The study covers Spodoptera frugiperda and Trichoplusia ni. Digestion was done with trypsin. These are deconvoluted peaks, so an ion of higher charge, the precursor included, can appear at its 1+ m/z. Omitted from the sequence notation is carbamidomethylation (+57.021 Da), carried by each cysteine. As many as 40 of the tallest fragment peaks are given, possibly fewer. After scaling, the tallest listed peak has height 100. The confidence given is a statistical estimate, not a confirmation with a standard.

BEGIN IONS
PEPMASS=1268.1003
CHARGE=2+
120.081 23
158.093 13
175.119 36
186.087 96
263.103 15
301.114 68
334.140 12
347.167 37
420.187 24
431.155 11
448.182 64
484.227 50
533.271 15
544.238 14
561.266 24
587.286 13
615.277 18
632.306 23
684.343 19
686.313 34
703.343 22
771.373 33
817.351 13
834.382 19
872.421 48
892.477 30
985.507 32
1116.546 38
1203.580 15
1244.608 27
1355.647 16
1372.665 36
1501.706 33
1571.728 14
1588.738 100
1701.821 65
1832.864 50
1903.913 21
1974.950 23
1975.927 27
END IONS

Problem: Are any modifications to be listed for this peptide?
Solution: The answer is no.

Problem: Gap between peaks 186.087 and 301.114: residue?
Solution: Subtraction gives 115.027, which matches the residue mass of aspartate (D) (115.027).

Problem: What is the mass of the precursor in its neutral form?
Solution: (m/z − 1.00728) × 2 = 2534.186 Da.

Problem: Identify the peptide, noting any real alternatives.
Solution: NADFIAAMLSEQQMLTSSIHGDR - high

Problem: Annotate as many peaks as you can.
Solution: 1588.738 is y14, 186.087 is b2, 301.114 is b3, 1701.821 is y15, 448.182 is b4, 484.227 is y4, 1832.864 is y16, 872.421 is y8, 1116.546 is y10, 347.167 is y3, 1372.665 is y12, 175.119 is y1, 686.313 is b7-NH3, 771.373 is y7, 1501.706 is y13, 985.507 is y9, 1244.608 is y11, 420.187 is a4, 561.266 is b5, 120.081 is imm(F), 632.306 is b6, 1974.950 is y18, 703.343 is b7, 1903.913 is y17, 684.343 is y6, 834.382 is b8, 615.277 is b6-NH3, 1355.647 is y12-NH3, 263.103 is internal-DF, 533.271 is a5, 544.238 is b5-NH3, 158.093 is a2, 817.351 is b8-NH3, 334.140 is internal-ADF, 431.155 is b4-NH3

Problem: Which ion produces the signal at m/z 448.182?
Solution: Ion b4 is the peak at m/z 448.182: the first 4 residues (NADF), charge 1+.

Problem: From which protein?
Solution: RNA helicase (LOC118265968, A0A9R0DPA6, Spodoptera frugiperda), residues 443 to 465 (shared; other genes: 2).

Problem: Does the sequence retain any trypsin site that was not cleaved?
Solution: Missed cleavages: none.